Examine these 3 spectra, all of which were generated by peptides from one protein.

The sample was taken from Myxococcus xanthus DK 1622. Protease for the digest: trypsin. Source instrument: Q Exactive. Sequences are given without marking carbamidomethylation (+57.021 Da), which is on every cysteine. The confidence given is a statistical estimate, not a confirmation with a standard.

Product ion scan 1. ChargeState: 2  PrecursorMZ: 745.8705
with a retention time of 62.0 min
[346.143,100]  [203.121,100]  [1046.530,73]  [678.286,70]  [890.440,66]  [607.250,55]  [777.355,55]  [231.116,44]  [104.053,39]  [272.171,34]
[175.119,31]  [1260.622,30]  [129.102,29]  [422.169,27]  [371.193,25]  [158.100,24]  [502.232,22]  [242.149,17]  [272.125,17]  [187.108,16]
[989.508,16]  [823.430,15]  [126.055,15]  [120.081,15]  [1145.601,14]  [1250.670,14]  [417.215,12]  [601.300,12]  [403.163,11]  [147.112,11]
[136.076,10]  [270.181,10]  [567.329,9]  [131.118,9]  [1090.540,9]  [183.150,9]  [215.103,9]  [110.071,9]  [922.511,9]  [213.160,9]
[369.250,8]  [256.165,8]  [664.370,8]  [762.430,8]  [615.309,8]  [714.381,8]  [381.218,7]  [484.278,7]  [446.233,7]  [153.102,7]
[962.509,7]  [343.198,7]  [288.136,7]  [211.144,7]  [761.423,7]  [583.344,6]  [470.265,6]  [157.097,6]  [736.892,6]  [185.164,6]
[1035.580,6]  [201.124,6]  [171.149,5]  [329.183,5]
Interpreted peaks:
y1: 147.112
y3: 422.169
y5: 607.250
y6: 678.286
y7: 777.355
y8: 890.440
y9: 989.508
y10: 1046.530
y11: 1145.601
y12: 1260.622
b2: 231.116
b3: 346.143
b5: 502.232
b6: 601.300
b7: 714.381
y1-18: 129.102
a2: 203.121
int(VG): 157.097
int(VL-28): 185.164
int(VD-28): 187.108
int(VL): 213.160
int(VD): 215.103
int(VGV): 256.165
int(GVL): 270.181
int(DVG): 272.125
int(VGVL): 369.250
int(VDVG): 371.193
imm(M): 104.053
Putative peptide: MVDVGVLVAGQCDK - almost certain

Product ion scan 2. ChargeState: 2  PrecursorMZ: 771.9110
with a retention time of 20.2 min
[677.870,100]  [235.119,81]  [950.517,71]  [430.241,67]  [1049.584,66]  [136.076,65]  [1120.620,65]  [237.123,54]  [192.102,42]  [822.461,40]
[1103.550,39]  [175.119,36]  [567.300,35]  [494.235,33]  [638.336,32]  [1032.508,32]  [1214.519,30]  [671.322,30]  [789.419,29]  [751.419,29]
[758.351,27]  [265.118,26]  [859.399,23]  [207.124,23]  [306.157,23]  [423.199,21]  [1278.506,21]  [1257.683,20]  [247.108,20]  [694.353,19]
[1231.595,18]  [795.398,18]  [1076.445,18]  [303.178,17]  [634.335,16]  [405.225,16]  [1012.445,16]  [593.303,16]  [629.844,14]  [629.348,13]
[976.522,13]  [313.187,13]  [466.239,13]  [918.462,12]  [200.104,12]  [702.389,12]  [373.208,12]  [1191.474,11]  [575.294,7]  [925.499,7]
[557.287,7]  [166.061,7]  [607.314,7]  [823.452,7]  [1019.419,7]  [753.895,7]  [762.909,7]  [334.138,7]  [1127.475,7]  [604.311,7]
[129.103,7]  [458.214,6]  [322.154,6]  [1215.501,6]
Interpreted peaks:
y1: 175.119
y4: 430.241
y5: 567.300
y6: 638.336
y7: 751.419
y8: 822.461
y9: 950.517
y10: 1049.584
y11: 1120.620
y12: 1257.683
y12^2: 629.348
y13^2: 677.870
b4: 423.199
b5: 494.235
b6: 593.303
b10: 976.522
b6-18: 575.294
a5: 466.239
p-18^2: 762.909
int(QA): 200.104
int(PH-28): 207.124
int(PH): 235.119
int(PHA): 306.157
int(QAL): 313.187
int(PHAV): 405.225
y12^2 iso1: 629.844
Putative peptide: STPHAVQALAHPASR - almost certain

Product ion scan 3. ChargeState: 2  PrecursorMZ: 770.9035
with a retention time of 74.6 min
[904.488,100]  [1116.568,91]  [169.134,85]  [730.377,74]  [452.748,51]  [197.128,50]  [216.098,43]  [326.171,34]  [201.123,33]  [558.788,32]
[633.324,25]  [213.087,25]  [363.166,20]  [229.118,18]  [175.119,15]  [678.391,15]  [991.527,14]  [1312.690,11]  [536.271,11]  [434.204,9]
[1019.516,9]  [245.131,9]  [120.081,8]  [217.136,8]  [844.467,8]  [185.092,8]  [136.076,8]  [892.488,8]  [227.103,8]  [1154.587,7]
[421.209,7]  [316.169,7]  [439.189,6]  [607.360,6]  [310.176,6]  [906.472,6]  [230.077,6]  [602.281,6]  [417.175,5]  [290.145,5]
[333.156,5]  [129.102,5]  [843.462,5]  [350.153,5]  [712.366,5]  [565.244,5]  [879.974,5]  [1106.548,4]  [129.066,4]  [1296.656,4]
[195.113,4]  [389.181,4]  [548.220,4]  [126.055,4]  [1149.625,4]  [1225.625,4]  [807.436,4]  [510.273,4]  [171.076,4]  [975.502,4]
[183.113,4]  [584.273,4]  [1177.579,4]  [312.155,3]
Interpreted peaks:
y1: 175.119
y5: 607.360
y6: 678.391
y7: 807.436
y8: 904.488
y8^2: 452.748
y9: 1019.516
y10: 1116.568
y10^2: 558.788
y12: 1312.690
b2: 229.118
b3: 326.171
a2: 201.123
int(AG): 129.066
int(PV-28): 169.134
int(PD-28): 185.092
int(PV): 197.128
int(PD): 213.087
int(PE): 227.103
int(VPD): 312.155
imm(Y): 136.076
Putative peptide: DIPVPDPEAGLYVR - almost certain
Probable second peptide in the scan: TNFAMMIPPPEYK (2+), giving b2 216.098, y2 310.176, b3 363.166, b4 434.204, y4 536.271, b5 565.244, y5 633.324, y6 730.377, y7 843.462

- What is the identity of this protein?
  Non-haem dioxygenase N-terminal domain-containing protein (MXAN_7307, Q1CW03).

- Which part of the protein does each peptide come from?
  MVDVGVLVAGQCDK (248-261), DIPVPDPEAGLYVR (341-354), STPHAVQALAHPASR (388-402).

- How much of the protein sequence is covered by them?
  Of 459 residues, they cover 43 (9%).